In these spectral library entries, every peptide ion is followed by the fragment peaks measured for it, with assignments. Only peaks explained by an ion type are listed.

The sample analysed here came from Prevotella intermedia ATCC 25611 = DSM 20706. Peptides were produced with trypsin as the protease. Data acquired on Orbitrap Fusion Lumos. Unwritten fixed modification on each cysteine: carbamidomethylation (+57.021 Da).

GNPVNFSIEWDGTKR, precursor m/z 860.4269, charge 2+
155.046,5% [b(2)-NH3]  169.133,35% [PV-CO internal]  172.071,18% [b(2)]  175.119,16% [y(1)]  197.128,20% [PV internal]
241.130,12% [a(3)]  269.125,31% [b(3)]  311.171,35% [NPV internal]  340.198,16% [a(4)]  351.165,5% [b(4)-NH3]
368.193,10% [b(4)]  458.241,10% [PVNF internal]  461.283,48% [y(4)]  465.209,14% [b(5)-NH3]  576.312,9% [y(5)]
612.278,11% [b(6)-NH3]  629.307,8% [b(6)]  676.834,11% [y(11)^2+]  762.389,24% [y(6)]  765.892,7% [y(13)-H2O^2+]
766.378,15% [y(13)-NH3^2+]  774.893,48% [y(13)^2+]  891.432,51% [y(7)]  1004.515,32% [y(8)]  1074.522,5% [y(9)-NH3]
1091.547,82% [y(9)]  1238.615,51% [y(10)]  1335.634,19% [y(11)-NH3]  1352.657,100% [y(11)]  1451.723,13% [y(12)]
1548.779,7% [y(13)]
Conf.: very strong, 99%

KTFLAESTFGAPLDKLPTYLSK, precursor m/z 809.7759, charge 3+
120.080,21% [Imm-F]  129.102,67% [y(1)-H2O]  130.086,6% [y(1)-NH3]  136.075,8% [Imm-Y]  147.112,12% [y(1)]
183.149,11% [PL-CO internal]  211.144,5% [PL internal]  212.139,5% [b(2)-H2O]  216.134,8% [y(2)-H2O]  221.128,6% [TF-CO internal]
226.118,5% [GAP internal]  230.150,9% [b(2)]  234.145,34% [y(2)]  244.129,7% [DK internal]  249.123,11% [TF internal]
326.171,16% [PLD internal]  347.229,14% [y(3)]  362.171,9% [PTY internal]  362.207,7% [TFL internal]  454.266,18% [PLDK internal]
462.307,6% [a(4)]  475.254,8% [LPTY internal]  490.302,8% [b(4)]  510.292,7% [y(4)]  561.339,9% [b(5)]
562.287,7% [PTYLS internal]  567.349,15% [PLDKL internal]  637.871,49% [y(11)^2+]  690.382,14% [b(6)]  701.900,6% [y(13)^2+]
708.392,100% [y(6)]  775.435,8% [y(14)^2+]  777.412,5% [b(7)]  803.772,6% [p-H2O^3+]  821.476,29% [y(7)]
869.473,8% [y(16)^2+]  878.461,17% [b(8)]  933.996,10% [y(17)^2+]  949.571,18% [y(8)]  969.513,21% [y(18)^2+]
1007.511,5% [b(9)-H2O]  1025.528,7% [b(9)]  1026.056,8% [y(19)^2+]  1026.552,15% [y(19)^2+ isotope]  1064.595,27% [y(9)]
1082.550,21% [b(10)]  1099.589,12% [y(20)^2+]  1125.591,5% [a(11)]  1135.578,10% [b(11)-H2O]  1150.113,12% [y(21)^2+]
1153.587,44% [b(11)]  1177.682,12% [y(10)]  1256.717,6% [y(11)-H2O]  1274.733,65% [y(11)]  1345.764,5% [y(12)]
1402.791,17% [y(13)]  1478.748,6% [b(14)]  1549.861,5% [y(14)]
Conf.: very strong, 99%